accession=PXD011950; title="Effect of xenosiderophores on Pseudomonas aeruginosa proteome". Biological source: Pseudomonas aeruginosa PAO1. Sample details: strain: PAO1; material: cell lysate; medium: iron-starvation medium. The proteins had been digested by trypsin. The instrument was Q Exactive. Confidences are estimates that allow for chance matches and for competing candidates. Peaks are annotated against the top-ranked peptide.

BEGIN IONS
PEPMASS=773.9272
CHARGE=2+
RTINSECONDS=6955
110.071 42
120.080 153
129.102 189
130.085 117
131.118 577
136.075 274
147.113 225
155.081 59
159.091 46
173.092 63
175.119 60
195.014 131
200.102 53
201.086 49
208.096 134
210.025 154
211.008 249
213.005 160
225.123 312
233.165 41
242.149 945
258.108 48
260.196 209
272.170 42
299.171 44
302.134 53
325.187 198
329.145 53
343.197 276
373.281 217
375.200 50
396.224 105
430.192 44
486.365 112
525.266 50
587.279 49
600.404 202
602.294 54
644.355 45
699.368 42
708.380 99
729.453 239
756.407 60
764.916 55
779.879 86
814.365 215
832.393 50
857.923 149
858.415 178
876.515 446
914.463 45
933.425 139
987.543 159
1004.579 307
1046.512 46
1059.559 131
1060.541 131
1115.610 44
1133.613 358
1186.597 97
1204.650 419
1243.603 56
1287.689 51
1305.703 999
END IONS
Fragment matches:
147.113 y1 +K
260.196 y2 +L
373.281 y3 +L
486.365 y4 +I
600.404 y5 +N
729.453 y6 +E
876.515 y7 +F
1004.579 y8 +Q
1133.613 y9 +E
1204.650 y10 +A
1305.703 y11 +T
242.149 b2 +LQ
343.197 b3 +T
129.102 y1-H2O
130.085 y1-NH3
987.543 y8-NH3
1115.610 y9-H2O
1287.689 y11-H2O
644.355 y11-H2O 2+
708.380 y12-H2O 2+
225.123 b2-NH3
325.187 b3-H2O
396.224 b4-H2O
525.266 b5-H2O
764.916 parent-H2O 2+
155.081 internal TA-H2O
173.092 internal TA
201.086 internal AE
258.108 internal EQ
302.134 internal TAE
430.192 internal QTAE
120.080 immonium F
Best match: LQTAEQFENILLK (confident, 99%)
Mods: none; Mass error: -0.3 ppm; Explained intensity: 65%; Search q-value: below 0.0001; From protein: Multidrug resistance protein MexB (mexB, P52002); Species: Pseudomonas aeruginosa
Another precursor seems to contribute: QAEYIGVSVEGPFKPDTYRY/3 at m/z 773.72, with b2 200.102, b3 329.145, y4 602.294, y6 814.365, y10 1243.603